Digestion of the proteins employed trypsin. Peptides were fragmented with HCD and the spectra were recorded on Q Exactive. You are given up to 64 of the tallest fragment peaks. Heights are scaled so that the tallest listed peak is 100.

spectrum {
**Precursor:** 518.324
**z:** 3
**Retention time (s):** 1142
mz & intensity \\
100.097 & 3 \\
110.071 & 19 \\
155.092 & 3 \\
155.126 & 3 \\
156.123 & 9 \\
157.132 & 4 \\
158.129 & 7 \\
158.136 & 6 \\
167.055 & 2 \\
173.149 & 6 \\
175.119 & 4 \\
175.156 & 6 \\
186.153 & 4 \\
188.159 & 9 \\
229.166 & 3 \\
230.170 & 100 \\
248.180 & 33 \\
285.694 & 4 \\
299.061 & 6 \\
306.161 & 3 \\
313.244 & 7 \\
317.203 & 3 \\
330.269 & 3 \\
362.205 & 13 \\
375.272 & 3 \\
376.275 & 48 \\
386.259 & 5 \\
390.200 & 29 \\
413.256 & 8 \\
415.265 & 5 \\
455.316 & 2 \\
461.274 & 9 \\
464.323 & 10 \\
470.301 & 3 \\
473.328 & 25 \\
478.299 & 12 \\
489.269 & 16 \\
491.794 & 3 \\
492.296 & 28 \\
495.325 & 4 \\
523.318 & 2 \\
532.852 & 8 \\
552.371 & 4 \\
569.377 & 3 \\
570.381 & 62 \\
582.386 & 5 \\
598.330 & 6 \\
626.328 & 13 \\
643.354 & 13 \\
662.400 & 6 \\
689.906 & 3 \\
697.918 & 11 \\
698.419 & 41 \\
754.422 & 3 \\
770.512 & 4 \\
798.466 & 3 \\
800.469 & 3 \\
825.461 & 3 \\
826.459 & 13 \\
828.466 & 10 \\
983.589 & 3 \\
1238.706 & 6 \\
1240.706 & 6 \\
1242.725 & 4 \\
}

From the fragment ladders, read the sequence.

A precursor at m/z 518.324 with charge 3+ means a neutral mass of 1551.950 Da.

y series (read from the C-terminus; start 19.018, water plus a proton):
y1 376.275: +357.257 = K(+229.16)
y2 473.328: +97.053 = P
y3 570.381: +97.053 = P
From the last y ion to the whole peptide (MH+): 982.58 = a gap (residues unknown)

b series read N-terminus first; origin at a proton (1.007):
b1 390.200: +389.193 = C(+57.02) with the terminal +229.16
b2 489.269: +99.069 = V
b3 626.328: +137.059 = H
b4 983.589: +357.261 = K(+229.16)
Difference between MH+ less water and the last b ion: 551.36 = a gap (residues unknown)

The matched sequence, [TMT6plex]-C[Carbamidomethyl]VHK[TMT6plex]PPK[TMT6plex], has a theoretical mass of 1551.953 Da.

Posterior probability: 0.99
Fragment ions:
- imm. H, 110.07
- tag ion, 230.17
- y3++, 285.69
- a1+, 362.21
- y1+, 376.28
- b1+, 390.20
- y2-H2O+, 455.32
- a2+, 461.27
- y4++, 464.32
- y2+, 473.33
- b2+, 489.27
- b4++, 492.30
- HK[TMT6plex] internal, 495.33
- y5++, 532.85
- y3-H2O+, 552.37
- y3+, 570.38
- y6++, 582.39
- a3+, 598.33
- b3+, 626.33
- b4+, 983.59